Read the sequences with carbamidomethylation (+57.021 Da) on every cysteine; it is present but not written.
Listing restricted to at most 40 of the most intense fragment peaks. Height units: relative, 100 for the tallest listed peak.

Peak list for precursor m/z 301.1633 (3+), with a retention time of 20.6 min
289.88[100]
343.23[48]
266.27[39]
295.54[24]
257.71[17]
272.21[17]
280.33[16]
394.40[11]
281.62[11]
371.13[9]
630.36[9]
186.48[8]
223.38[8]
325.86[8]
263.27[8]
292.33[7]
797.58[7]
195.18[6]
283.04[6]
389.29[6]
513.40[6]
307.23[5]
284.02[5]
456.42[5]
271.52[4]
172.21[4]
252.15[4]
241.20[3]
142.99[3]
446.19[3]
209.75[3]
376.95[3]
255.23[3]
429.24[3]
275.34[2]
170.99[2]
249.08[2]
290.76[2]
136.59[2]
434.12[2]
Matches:
* NHHGIAPR (very strong)
Molecular formula: C38H60N16O10; Calculated monoisotopic mass: 900.4678 Da; Precursor error: +0.3 ppm; Cleavages seen: 6 of 7; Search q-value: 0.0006; Protein match: Uncharacterized protein (AVEN_51538_1, A0A8X6TCS2); Taxon: Nephila pilipes; Precursor neutral mass: 900.468 Da; Stretches of unproven order: P7-R8
Fragment ions: 172.21 is y3++, 195.18 is b3++, 252.15 is b2+, 255.23 is y2-NH3+, 272.21 is y2+, 280.33 is b5++, 295.54 is parent-H2O+++, 325.86 is y6++, 343.23 is y3+, 371.13 is b3-H2O+, 389.29 is b3+, 394.40 is y7++, 429.24 is b4-NH3+, 446.19 is b4+, 456.42 is y4+, 513.40 is y5+, 630.36 is b6+

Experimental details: The origin of the sample is Nephila pilipes. Cleaved with trypsin. The mass spectrometer was LTQ Orbitrap. Low-resolution MS/MS; allow 0.5 m/z on fragment masses.